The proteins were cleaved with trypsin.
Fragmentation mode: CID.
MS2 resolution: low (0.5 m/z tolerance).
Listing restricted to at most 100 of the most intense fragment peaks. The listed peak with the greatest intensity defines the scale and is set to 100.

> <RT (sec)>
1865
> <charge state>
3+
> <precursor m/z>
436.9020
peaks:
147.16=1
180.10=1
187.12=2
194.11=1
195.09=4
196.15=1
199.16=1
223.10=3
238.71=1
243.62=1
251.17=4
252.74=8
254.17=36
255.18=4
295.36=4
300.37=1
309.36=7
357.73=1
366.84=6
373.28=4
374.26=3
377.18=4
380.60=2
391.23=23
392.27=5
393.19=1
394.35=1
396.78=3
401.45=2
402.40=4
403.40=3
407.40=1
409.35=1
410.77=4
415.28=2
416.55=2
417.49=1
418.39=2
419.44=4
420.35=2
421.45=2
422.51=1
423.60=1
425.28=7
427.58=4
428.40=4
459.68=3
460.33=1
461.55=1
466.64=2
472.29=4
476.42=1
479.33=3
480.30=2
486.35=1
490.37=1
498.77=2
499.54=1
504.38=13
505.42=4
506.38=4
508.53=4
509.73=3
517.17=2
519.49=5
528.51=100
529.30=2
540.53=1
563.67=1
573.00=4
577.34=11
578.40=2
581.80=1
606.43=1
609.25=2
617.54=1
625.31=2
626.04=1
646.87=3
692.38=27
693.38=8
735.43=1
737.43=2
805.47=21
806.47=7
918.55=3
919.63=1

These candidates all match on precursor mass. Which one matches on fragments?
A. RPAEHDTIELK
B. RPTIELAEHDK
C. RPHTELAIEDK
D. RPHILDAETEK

The answer is D.

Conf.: high
Marked peaks: 528.51 = y_9²⁺, 254.17 = b_2, 692.38 = y_6, 391.23 = b_3, 805.47 = y_7, 504.38 = b_4, 577.34 = y_5, 252.74 = b_4²⁺, 693.38 = y_6 isotope, 309.36 = b_5²⁺, 806.47 = y_7 isotope, 366.84 = b_6²⁺, 392.27 = b_3 isotope, 373.28 = b_3-H2O, 506.38 = y_4, 377.18 = y_3, 402.40 = b_7²⁺, 505.42 = b_4 isotope, 918.55 = y_8, 578.40 = y_5 isotope, 919.63 = y_8 isotope